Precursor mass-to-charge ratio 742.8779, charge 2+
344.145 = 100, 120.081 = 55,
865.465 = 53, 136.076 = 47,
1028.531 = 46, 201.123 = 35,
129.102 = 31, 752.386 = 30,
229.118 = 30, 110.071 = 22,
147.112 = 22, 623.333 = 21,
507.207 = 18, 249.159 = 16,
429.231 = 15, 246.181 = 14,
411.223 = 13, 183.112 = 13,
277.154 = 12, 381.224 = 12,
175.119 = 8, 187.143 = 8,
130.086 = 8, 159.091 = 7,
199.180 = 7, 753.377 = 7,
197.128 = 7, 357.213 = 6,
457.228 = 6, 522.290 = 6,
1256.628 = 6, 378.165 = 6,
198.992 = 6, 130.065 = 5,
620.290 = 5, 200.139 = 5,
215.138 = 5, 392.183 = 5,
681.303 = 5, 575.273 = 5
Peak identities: {"y1+": 147.112, "y2+": 246.181, "y4+": 522.290, "y5+": 623.333, "y6+": 752.386, "y7+": 865.465, "y8+": 1028.531, "y10+": 1256.628, "b2+": 229.118, "b3+": 344.145, "b4+": 457.228, "b5+": 620.290, "y1-H2O+": 129.102, "y1-NH3+": 130.086, "y3-H2O+": 357.213, "a2+": 201.123, "a4+": 429.231, "internal LY-CO": 249.159, "internal LY": 277.154, "internal ETF": 378.165, "internal DLY": 392.183, "internal DDLY": 507.207, "imm(F)": 120.081, "imm(Y)": 136.076}
Suggested sequence: LDDLYIETFEVK
Estimated confidence: almost certain
Chemical formula: C69H105N13O23 | From protein: Pre-rRNA-processing protein PNO1 (PNO1, Q99216) | Measured neutral mass: 1483.741 Da | Residues whose order the peaks leave open: L1-D2, F9-E10

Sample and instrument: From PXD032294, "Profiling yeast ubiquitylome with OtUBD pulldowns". Source species: Saccharomyces cerevisiae. The sample: material: whole cell lysate, affinity pulldown eluate; medium: YPD; time: mid-exponential phase. Protease used: trypsin. MS used: Q Exactive.